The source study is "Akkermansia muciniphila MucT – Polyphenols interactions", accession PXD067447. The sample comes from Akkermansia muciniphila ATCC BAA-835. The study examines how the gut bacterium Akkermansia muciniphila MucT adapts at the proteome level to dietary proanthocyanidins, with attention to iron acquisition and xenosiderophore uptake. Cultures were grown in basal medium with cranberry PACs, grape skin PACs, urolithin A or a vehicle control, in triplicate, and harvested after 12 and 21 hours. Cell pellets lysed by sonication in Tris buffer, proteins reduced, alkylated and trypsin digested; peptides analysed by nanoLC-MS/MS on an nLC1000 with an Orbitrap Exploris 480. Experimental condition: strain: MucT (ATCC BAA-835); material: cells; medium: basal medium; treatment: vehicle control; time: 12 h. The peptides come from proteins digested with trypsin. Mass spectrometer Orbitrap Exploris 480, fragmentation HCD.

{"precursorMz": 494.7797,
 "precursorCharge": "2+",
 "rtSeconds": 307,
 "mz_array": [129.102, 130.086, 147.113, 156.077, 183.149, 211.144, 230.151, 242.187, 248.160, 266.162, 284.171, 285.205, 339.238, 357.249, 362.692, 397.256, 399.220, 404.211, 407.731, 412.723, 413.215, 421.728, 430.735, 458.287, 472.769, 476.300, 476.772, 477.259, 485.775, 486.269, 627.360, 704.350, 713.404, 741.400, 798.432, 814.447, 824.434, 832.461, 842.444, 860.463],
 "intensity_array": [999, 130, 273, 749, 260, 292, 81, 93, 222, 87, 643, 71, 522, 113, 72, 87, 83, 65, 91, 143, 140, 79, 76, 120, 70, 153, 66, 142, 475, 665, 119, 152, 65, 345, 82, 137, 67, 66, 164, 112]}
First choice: RKPSTGNTK
Confidence in the match: 99%
Mods: none; Elemental formula: C40H73N15O14; Matched intensity: 54%; Bonds covered: 5 of 8; Source protein: Efflux transporter, RND family, MFP subunit (Amuc_0102, B2ULQ3); Neutral mass: 987.545 Da; Residues whose order the peaks leave open: P3-G6
Fragment assignments:
- y(1), 147.113
- y(2), 248.160
- y(7), 704.350
- y(8), 832.461
- b(2), 285.205
- b(6), 627.360
- b(7), 741.400
- b(8), 842.444
- b(8)²⁺, 421.728
- y(1)-H2O, 129.102
- y(1)-NH3, 130.086
- y(2)-H2O, 230.151
- y(8)-H2O, 814.447
- y(8)-H2O²⁺, 407.731
- b(7)-NH3²⁺, 362.692
- b(8)-H2O, 824.434
- b(8)-H2O²⁺, 412.723
- b(8)-NH3²⁺, 413.215
- a(7), 713.404
- parent-H2O²⁺, 485.775
- parent-NH3²⁺, 486.269